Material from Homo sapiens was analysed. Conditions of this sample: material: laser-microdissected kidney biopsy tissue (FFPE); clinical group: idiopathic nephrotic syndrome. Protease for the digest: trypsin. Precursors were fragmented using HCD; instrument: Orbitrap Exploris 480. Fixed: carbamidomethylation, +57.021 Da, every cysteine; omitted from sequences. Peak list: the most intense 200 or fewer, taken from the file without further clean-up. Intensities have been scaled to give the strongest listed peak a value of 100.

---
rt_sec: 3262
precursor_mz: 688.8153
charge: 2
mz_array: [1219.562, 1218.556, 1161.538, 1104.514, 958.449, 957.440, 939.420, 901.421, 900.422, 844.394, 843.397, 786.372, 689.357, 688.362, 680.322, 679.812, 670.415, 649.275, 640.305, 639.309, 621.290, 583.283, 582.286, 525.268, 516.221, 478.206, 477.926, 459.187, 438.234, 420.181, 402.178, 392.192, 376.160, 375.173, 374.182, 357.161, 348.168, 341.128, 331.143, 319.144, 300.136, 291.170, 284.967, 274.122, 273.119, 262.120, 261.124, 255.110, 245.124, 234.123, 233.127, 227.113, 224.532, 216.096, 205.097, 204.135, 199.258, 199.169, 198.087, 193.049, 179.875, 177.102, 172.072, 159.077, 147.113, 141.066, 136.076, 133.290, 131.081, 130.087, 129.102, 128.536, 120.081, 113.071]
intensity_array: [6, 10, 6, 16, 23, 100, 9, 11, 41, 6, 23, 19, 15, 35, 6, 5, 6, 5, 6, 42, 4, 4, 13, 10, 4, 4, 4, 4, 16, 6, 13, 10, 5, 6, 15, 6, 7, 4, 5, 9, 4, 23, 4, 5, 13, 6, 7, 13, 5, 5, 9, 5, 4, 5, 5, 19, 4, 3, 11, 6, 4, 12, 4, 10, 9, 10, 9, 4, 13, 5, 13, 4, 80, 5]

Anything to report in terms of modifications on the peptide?
Modifications to report: none.

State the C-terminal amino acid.
Lysine, K.

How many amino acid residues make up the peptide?
It contains 16 residues.

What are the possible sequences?
GTGGFGGGFGGSFSGK [confident, 99%]

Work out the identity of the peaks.
120.081 immonium F, 129.102 y_1-H2O+, 130.087 y_1-NH3+, 131.081 a_2+, 141.066 b_2-H2O+, 147.113 y_1+, 159.077 b_2+, 172.072 internal-GGG, 177.102 internal-GF-CO, 198.087 b_3-H2O+, 204.135 y_2+, 205.097 internal-GF, 216.096 b_3+, 245.124 a_4+, 255.110 b_4-H2O+, 262.120 internal-GGF, 273.119 b_4+, 274.122 b_4+ isotope, 291.170 y_3+, 392.192 a_5+, 402.178 b_5-H2O+, 420.181 b_5+, 438.234 y_4+, 516.221 b_7-H2O+, 525.268 y_5+, 582.286 y_6+, 621.290 y_7-H2O+, 639.309 y_7+, 679.812 precursor-H2O++, 786.372 y_8+, 843.397 y_9+, 844.394 y_9+ isotope, 900.422 y_10+, 901.421 y_10+ isotope, 939.420 y_11-H2O+, 957.440 y_11+, 958.449 y_11+ isotope, 1104.514 y_12+, 1161.538 y_13+, 1218.556 y_14+, 1219.562 y_14+ isotope

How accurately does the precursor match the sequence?
The computed m/z is 688.8151; the error is therefore +0.3 ppm.

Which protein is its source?
Keratin, type II cytoskeletal 4 (KRT4, P19013), residues 81 to 96.

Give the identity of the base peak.
m/z 957.440 is assigned as y_11+, that is, the last 11 residues (GGGFGGSFSGK), charge 1+.

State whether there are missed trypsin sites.
No.